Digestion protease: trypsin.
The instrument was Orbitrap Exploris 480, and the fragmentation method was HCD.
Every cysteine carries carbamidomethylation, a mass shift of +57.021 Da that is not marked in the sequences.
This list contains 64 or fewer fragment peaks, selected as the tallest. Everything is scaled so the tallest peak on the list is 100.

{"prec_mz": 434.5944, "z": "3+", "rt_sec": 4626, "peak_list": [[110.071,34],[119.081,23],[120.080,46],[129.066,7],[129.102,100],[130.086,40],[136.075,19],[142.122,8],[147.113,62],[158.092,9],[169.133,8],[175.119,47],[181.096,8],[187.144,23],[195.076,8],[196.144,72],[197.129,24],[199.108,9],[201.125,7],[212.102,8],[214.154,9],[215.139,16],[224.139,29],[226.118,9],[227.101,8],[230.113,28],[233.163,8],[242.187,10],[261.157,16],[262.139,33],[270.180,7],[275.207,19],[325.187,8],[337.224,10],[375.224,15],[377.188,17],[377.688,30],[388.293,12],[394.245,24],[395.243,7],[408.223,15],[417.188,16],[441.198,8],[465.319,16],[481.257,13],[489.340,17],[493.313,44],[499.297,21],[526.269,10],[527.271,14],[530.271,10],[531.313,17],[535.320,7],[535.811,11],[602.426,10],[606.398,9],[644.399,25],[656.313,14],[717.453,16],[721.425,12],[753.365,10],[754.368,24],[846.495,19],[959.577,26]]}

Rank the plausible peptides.
ITQLEDLTLKK - 0.99

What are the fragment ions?
129.102 y1-H2O | 130.086 y1-NH3 | 147.113 y1 | 187.144 a2 | 197.129 b2-H2O | 215.139 b2 | 275.207 y2 | 325.187 b3-H2O | 388.293 y3 | 489.340 y4 | 535.320 y9-H2O++ | 535.811 y9-NH3++ | 602.426 y5 | 717.453 y6 | 846.495 y7 | 959.577 y8

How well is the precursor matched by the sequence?
The m/z should be 434.5940 in theory, so the error is +0.9 ppm.

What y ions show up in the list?
y1, y2, y3, y4, y5, y6, y7 and y8.